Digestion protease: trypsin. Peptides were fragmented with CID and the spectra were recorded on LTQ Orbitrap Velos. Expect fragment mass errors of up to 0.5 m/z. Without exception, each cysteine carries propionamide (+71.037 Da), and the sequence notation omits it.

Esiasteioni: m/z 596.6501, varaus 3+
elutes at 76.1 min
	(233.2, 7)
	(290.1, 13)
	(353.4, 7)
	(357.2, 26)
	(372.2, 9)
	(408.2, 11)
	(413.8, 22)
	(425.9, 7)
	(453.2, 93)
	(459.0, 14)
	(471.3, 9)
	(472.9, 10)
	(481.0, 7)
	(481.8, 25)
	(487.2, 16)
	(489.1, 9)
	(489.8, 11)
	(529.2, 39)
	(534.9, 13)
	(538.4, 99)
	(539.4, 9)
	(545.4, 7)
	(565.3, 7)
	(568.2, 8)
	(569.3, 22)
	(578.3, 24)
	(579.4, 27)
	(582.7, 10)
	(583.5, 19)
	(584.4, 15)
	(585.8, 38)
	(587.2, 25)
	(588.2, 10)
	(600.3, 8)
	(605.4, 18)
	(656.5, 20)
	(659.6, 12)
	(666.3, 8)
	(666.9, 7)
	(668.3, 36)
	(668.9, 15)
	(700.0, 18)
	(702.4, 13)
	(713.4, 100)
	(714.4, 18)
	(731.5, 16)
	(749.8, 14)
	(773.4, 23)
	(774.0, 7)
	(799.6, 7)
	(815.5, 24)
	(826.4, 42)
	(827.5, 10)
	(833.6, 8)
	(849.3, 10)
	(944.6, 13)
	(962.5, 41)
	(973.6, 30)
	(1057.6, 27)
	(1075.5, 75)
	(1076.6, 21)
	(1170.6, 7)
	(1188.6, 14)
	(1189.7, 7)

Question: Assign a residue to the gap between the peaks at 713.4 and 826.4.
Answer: Gap: 113.0 | Match: leucine or isoleucine (L/I) | Residue mass: 113.1

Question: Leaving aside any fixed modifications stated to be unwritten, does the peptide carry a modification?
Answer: Modifications to report: none.

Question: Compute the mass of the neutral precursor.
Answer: Take the m/z, subtract 1.00728, multiply what remains by 3, and you get 1786.928 Da.

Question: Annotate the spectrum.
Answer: y2 290.1; y3 453.2; y4 600.3; y5 713.4; y5^2 357.2; y6 826.4; y6^2 413.8; y7 973.6; y7^2 487.2; y10^2 656.5; y11^2 700.0; y12^2 773.4; b5 605.4; b6 702.4; b7 815.5; b7^2 408.2; b8 962.5; b8^2 481.8; b9 1075.5; b9^2 538.4; b10 1188.6; b11^2 668.3; b12^2 749.8; y8-18^2 534.9; y9-18^2 583.5; b3-18 372.2; b8-18^2 472.9; b9-18^2 529.2; b10-18^2 585.8; b11-18^2 659.6; y5+i 714.4; y6+i 827.5; b9+i 1076.6; b10+i 1189.7

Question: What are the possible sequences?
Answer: ELFSQPLFLIFYDR
Estimated probability: 0.99

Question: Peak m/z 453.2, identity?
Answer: m/z 453.2 is identified as y3, representing the last 3 residues (YDR), charge 1+.

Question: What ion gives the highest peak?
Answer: m/z 713.4 corresponds to y5, i.e. the last 5 residues (IFYDR), charge 1+.